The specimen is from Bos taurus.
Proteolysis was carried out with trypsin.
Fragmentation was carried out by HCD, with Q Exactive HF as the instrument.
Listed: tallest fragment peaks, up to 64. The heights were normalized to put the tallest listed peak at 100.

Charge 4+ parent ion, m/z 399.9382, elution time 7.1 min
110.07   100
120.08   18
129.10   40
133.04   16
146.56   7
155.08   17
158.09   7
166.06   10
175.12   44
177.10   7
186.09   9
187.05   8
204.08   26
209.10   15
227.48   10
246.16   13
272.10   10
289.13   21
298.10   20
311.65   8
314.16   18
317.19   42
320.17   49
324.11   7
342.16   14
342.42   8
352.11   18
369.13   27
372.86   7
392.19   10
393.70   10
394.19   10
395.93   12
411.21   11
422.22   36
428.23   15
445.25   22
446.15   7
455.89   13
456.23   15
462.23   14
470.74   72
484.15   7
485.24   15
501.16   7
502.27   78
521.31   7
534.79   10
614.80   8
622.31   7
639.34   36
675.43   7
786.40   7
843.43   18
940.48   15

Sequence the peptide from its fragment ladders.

The precursor has m/z 399.9382 and charge 4+, which gives a neutral mass of 1595.724 Da.

Reading the y ions from the C-terminus, with water plus a proton (19.018) as the start:
y1 175.12: +156.10 = R
y2 246.16: +71.04 = A
y3 317.19: +71.03 = A
y4 445.25: +128.06 = Q
y5 502.27: +57.02 = G
y6 639.34: +137.07 = H
y7 786.40: +147.06 = F
y8 843.43: +57.03 = G
y9 940.48: +97.05 = P
Mass difference, last y ion to MH+: 656.25 = a gap, not read here

Partial sequence: [656.25 Da]PGFHGQAAR.

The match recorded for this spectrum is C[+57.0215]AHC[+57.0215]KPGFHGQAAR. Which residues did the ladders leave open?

Gap 656.25 -> C[+57.0215]AHC[+57.0215]K (656.252)
Its calculated mass is 1595.720 Da, and the precursor gives 1595.724.

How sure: 99%
Assignments: y1 = 175.12, y2 = 246.16, y3 = 317.19, y4 = 445.25, y5 = 502.27, y6 = 639.34, y6^2 = 320.17, y7 = 786.40, y7^2 = 393.70, y8 = 843.43, y8^2 = 422.22, y9 = 940.48, y9^2 = 470.74, y9^3 = 314.16, y10^2 = 534.79, y11^2 = 614.80, y12^3 = 455.89, b3 = 369.13, y1-NH3 = 158.09, y4-NH3 = 428.23, y5-NH3 = 485.24, y6-NH3 = 622.31, y6-NH3^2 = 311.65, y9-NH3^2 = 462.23, a1 = 133.04, a2 = 204.08, int. PG = 155.08, int. GQ = 186.09, int. AH = 209.10, int. C[+57.0215]K = 289.13, int. HGQA = 394.19, immonium H = 110.07, immonium F = 120.08, y12^3 iso1 = 456.23